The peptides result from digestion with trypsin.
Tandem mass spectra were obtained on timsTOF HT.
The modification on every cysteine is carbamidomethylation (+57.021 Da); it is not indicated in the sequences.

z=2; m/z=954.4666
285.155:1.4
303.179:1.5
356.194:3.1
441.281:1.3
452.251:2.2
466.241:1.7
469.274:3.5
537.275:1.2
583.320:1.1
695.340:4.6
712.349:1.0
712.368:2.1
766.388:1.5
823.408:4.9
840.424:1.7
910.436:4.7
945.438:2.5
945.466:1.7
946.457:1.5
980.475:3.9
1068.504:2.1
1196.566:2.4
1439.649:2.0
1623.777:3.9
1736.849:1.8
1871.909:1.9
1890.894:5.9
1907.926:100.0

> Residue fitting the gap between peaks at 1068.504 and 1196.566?
The observed gap, 128.062, agrees with the residue mass of glutamine (Q), 128.059.

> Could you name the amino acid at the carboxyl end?
Arginine, written R.

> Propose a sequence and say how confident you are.
NGIAINEQSASGAGTAYAGR (prob. 99%)

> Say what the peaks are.
1907.926 parent; 823.408 y9; 910.436 y10; 695.340 y7; 980.475 b10-H2O; 1623.777 y17; 469.274 b5; 356.194 b4; 1196.566 y13; 452.251 b5-NH3; 1068.504 y12; 712.368 b7; 1439.649 y15; 1736.849 y18; 466.241 y4; 945.466 parent-H2O^2; 840.424 b8; 766.388 y8; 303.179 y3; 285.155 b3; 441.281 a5; 537.275 y5; 583.320 b6

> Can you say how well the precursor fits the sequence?
The m/z should be 954.4639 in theory, so the error is +2.8 ppm.

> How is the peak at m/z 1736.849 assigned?
The peak at m/z 1736.849 comes from y18, that is, the last 18 residues (IAINEQSASGAGTAYAGR), charge 1+.